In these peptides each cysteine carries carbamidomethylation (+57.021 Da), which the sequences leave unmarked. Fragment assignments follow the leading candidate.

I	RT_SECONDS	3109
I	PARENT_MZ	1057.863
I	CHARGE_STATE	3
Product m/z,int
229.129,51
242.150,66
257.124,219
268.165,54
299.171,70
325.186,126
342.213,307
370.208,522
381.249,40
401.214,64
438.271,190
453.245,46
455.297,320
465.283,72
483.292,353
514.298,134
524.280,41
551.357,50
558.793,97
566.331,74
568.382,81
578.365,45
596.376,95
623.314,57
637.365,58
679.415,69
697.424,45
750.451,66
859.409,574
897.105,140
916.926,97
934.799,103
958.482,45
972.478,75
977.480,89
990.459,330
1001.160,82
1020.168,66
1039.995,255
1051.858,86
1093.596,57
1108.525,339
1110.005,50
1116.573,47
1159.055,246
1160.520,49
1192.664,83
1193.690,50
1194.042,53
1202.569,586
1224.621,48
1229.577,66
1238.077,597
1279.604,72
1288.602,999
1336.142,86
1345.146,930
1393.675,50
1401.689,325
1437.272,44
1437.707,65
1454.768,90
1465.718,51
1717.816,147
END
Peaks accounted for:
* 401.214 = y3
* 514.298 = y4
* 1116.573 = y9
* 558.793 = y9^2
* 623.314 = y10^2
* 1717.816 = y15
* 859.409 = y15^2
* 916.926 = y16^2
* 990.459 = y17^2
* 1039.995 = y18^2
* 1108.525 = y19^2
* 1159.055 = y20^2
* 1202.569 = y21^2
* 1238.077 = y22^2
* 1288.602 = y23^2
* 1345.146 = y24^2
* 1401.689 = y25^2
* 1465.718 = y27^2
* 977.480 = y27^3
* 1001.160 = y28^3
* 1020.168 = y29^3
* 242.150 = b3
* 299.171 = b4
* 370.208 = b5
* 483.292 = b6
* 596.376 = b7
* 697.424 = b8
* 1093.596 = b12
* 1192.664 = b13
* 1454.768 = b15
* 1194.042 = y21-17^2
* 1229.577 = y22-17^2
* 1279.604 = y23-18^2
* 1336.142 = y24-18^2
* 465.283 = b6-18
* 578.365 = b7-18
* 679.415 = b8-18
* 750.451 = b9-18
* 342.213 = a5
* 455.297 = a6
* 568.382 = a7
* 1051.858 = prec-18^3
* 257.124 = int GAGA
Possible sequences:
#1 LGAGAILTASTHVFDANTGEEYPRGEIPER [99%]
Theoretical neutral mass: 3170.5633 Da
Intensity explained: 86%
Bond coverage: 19 of 29
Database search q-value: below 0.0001
Source protein: 2,3,4,5-tetrahydropyridine-2-carboxylate N-succinyltransferase (dapD, Q0RCS7)
Protein positions: 201-230

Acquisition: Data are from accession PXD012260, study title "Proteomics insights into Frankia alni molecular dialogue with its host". Species of origin: Frankia alni ACN14a. Conditions of this sample: strain: ACN14a. Proteins were subjected to digestion with trypsin. What were the spectra measured on? Q Exactive.